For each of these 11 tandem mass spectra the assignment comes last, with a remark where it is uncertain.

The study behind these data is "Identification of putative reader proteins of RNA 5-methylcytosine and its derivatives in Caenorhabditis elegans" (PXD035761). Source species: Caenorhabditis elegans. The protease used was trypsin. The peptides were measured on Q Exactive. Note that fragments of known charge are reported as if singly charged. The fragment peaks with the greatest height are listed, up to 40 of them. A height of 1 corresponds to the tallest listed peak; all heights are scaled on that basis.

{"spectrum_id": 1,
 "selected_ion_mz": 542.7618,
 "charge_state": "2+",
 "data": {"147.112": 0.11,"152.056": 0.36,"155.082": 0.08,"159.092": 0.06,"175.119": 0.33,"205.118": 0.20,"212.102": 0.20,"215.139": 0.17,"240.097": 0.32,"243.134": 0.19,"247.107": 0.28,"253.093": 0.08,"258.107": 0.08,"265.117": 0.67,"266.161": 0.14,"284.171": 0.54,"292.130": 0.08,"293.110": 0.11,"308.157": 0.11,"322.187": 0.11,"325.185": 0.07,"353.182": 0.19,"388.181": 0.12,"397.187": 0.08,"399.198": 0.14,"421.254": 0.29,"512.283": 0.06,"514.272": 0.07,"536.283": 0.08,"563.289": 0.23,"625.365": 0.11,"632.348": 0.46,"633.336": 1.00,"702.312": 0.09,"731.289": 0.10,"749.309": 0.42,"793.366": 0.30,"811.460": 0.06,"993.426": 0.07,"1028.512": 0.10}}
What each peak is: none made
Ranked matches: no reliable match

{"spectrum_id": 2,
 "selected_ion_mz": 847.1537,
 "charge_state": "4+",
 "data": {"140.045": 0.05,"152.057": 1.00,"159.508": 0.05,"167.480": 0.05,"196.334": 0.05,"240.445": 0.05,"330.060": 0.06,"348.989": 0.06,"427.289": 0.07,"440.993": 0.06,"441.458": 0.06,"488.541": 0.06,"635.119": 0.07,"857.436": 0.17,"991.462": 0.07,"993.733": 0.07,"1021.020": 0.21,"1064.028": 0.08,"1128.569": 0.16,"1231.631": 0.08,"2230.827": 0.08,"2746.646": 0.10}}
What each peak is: {"857.436": "y8", "1231.631": "y11", "1064.028": "y20^2+"}
Ranked matches:
1. NSQEDDDLTIGASPDAGLAFHFVQPSDANVVR [60%]
2. another sequence or form [40%]

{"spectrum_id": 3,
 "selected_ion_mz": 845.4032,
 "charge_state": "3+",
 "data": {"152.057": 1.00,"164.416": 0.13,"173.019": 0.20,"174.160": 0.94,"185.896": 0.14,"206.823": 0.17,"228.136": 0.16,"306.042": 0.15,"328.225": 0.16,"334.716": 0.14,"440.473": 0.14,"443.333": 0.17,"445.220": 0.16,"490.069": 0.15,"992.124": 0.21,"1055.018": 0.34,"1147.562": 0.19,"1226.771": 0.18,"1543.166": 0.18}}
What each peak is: none made
Ranked matches: no confident match

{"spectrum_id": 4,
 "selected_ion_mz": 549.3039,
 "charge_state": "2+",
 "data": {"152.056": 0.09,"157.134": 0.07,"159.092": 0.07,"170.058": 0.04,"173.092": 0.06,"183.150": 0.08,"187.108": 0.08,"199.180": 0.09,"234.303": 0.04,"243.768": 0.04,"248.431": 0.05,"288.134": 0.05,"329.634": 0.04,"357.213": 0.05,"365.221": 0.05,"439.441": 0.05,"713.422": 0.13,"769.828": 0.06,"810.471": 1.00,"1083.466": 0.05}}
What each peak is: {"713.422": "y7", "357.213": "y7^2+", "810.471": "y8", "288.134": "b2", "365.221": "int PPAV", "159.092": "imm W"}
Ranked matches:
1. WTPPAVIGEK [60%]
2. another sequence or form [40%]

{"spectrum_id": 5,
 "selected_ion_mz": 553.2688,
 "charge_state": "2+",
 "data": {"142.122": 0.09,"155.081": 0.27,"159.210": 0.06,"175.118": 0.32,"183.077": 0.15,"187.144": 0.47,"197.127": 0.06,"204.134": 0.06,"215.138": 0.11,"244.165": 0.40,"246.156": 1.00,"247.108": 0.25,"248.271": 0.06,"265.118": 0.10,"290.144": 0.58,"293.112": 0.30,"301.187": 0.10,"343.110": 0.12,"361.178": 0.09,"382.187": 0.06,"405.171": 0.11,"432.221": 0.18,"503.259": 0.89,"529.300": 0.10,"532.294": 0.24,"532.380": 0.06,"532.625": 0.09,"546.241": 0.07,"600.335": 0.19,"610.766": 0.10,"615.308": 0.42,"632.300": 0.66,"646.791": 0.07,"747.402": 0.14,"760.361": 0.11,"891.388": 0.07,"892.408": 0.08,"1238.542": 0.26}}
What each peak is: {"175.118": "y1", "246.156": "y2", "503.259": "y4", "632.300": "y5"}
Ranked matches:
1. ILSC[Carbamidomethyl]EEQAR [60%]
2. another sequence or form [40%]

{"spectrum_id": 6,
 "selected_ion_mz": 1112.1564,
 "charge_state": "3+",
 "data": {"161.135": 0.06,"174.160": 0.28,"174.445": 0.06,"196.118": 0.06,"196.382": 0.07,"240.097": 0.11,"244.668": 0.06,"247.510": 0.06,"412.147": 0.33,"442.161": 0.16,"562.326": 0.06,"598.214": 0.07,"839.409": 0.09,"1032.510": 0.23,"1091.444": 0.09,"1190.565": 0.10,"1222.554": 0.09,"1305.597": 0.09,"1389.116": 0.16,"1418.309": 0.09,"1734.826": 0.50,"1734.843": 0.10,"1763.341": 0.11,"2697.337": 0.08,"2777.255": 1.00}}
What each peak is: {"839.409": "y7", "1190.565": "y10", "1734.826": "y15", "2777.255": "y27", "1389.116": "y27^2+", "240.097": "b2-H2O", "412.147": "b4-H2O"}
Ranked matches:
1. EQGDQPAGAESGGEESAPATFQVHDGLFMTDR [60%]
2. another sequence or form [40%]

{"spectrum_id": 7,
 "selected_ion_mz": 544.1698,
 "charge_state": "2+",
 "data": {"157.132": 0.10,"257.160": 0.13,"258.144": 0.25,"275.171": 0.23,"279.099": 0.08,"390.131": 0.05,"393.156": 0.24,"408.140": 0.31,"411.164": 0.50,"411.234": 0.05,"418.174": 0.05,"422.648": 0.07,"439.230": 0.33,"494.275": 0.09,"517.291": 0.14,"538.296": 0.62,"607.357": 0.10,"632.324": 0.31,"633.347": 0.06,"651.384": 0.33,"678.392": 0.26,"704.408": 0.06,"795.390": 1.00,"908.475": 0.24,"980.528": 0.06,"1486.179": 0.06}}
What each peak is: none made
Ranked matches: not identified

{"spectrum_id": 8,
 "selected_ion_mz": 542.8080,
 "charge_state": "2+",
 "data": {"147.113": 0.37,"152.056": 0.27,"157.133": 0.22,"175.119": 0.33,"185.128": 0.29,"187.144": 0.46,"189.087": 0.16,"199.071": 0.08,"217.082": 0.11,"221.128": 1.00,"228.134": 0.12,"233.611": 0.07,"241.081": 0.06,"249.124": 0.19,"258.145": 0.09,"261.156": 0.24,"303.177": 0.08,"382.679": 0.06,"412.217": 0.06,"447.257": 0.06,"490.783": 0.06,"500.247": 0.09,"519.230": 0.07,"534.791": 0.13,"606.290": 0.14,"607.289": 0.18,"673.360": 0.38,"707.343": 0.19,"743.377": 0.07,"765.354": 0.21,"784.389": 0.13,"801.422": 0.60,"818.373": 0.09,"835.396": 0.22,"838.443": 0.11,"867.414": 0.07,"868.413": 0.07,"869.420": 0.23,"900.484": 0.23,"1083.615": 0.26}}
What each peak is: {"175.119": "y1", "303.177": "y2", "673.360": "y5", "801.422": "y6", "900.484": "y7", "185.128": "b2", "784.389": "y6-NH3", "157.133": "a2"}
Ranked matches:
1. LAVQEQLQR [90%]

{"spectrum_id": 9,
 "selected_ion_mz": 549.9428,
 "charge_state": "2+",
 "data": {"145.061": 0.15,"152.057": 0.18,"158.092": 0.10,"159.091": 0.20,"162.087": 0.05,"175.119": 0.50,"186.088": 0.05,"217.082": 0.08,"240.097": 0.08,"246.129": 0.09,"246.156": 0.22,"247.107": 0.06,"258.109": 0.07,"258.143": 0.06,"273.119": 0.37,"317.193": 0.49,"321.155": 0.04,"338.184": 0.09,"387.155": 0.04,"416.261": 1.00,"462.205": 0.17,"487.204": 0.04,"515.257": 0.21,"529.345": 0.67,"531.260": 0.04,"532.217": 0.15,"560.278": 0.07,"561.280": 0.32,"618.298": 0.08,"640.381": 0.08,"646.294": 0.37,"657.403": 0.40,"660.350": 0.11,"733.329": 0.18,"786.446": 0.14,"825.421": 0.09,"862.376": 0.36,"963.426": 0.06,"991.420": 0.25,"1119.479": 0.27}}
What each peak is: none made
Ranked matches: no peptide assigned

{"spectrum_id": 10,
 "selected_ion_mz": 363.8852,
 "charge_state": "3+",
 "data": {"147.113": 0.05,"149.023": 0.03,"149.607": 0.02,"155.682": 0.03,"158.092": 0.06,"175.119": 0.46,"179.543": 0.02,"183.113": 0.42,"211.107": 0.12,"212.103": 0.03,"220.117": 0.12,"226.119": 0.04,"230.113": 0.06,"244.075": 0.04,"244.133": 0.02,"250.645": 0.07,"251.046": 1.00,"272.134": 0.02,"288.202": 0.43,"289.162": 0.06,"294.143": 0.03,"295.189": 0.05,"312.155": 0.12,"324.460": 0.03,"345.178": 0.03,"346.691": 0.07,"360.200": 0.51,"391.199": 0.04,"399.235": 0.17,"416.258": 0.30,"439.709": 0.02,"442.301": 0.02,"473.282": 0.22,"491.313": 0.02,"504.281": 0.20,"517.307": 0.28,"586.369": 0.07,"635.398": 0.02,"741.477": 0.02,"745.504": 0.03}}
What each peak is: {"175.119": "y1", "289.162": "y2", "360.200": "y3", "473.282": "y4", "586.369": "y5", "391.199": "b3", "504.281": "b4", "158.092": "y1-NH3", "272.134": "y2-NH3", "244.133": "b4-NH3^2+"}
Ranked matches:
1. FDKILIANR [98%]

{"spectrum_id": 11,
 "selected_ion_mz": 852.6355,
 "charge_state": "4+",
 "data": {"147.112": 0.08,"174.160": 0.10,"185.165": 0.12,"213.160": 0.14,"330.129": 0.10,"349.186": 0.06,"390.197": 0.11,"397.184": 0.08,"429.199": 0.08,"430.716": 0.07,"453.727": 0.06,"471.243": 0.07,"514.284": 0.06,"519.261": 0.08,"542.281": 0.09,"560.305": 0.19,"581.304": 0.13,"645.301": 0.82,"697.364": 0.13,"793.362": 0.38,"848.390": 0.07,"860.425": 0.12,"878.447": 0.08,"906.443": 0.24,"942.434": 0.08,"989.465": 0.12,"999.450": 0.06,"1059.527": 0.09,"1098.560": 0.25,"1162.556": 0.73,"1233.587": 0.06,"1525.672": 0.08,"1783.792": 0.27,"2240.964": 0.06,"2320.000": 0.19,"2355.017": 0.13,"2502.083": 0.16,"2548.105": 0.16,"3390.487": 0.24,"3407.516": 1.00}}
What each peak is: {"147.112": "y1", "390.197": "y4", "560.305": "y6", "697.364": "y7", "349.186": "y7^2+", "860.425": "y8", "430.716": "y8^2+", "989.465": "y9", "1783.792": "y16", "999.450": "y18^2+", "2240.964": "y20", "2355.017": "y21", "2502.083": "y22", "793.362": "b6", "397.184": "b6^2+", "906.443": "b7", "453.727": "b7^2+", "1525.672": "b12", "2320.000": "b19", "2548.105": "b21", "878.447": "a7", "848.390": "precursor-NH3^4+", "3407.516": "precursor"}
Ranked matches:
1. YRPDFNIFNNEDVHENEEGVEYHGIGGEK [99%]